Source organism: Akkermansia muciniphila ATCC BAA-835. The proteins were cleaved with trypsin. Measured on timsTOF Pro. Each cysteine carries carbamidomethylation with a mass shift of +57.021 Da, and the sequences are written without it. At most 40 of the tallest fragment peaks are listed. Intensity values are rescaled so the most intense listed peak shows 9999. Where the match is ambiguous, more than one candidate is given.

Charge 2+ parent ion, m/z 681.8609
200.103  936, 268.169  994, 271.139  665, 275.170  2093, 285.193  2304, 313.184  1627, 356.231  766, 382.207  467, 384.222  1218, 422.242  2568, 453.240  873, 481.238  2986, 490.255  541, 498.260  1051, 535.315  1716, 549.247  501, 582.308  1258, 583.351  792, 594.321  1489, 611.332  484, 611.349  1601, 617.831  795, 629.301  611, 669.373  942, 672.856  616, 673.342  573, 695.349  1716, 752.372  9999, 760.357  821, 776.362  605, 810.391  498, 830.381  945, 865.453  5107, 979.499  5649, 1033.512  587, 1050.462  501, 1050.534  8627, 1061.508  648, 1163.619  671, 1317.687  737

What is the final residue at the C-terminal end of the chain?
K = lysine.

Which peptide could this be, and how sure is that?
GAAIANLGCLFAGK
Reliability: high, 99%

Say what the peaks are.
- y3, 275.170
- y4, 422.242
- y5, 535.315
- y6, 695.349
- y7, 752.372
- y8, 865.453
- y9, 979.499
- y9++, 490.255
- y10, 1050.534
- y11, 1163.619
- y11++, 582.308
- y12++, 617.831
- b3, 200.103
- b4, 313.184
- b5, 384.222
- b6, 498.260
- b7, 611.349
- y10-NH3, 1033.512
- b6-NH3, 481.238
- b7-NH3, 594.321
- b9-H2O, 810.391
- a4, 285.193
- a7, 583.351
- precursor-H2O++, 672.856
- precursor-NH3++, 673.342

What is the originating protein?
AMP-dependent synthetase and ligase (Amuc_1720, B2UMI2), residues 246 to 259.